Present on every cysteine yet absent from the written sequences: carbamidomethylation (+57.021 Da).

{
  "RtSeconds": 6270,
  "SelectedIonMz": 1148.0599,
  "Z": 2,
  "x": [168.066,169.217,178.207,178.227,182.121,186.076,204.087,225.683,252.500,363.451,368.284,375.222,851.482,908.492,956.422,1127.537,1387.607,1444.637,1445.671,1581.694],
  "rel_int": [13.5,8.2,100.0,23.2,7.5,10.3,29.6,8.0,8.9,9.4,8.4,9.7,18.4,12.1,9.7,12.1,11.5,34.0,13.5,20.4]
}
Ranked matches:
1. GPGLYLIHGPNLYCYSDVEK [60%]
2. anything else [40%]
Measured neutral mass: 2294.105 Da
Assignments: 375.222 = y3, 851.482 = b8, 908.492 = b9, 1387.607 = y11, 1444.637 = y12, 1581.694 = y13

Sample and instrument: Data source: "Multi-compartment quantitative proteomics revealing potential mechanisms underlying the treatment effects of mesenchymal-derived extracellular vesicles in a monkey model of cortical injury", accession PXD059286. The sample was prepared from Macaca mulatta. Experimental condition: material: depleted plasma; health: cortical injury of primary motor cortex; time: 14 days after injury (before second infusion). The peptides come from proteins digested with trypsin. The fragmentation method was HCD, and the measurements were made on Orbitrap Fusion Lumos.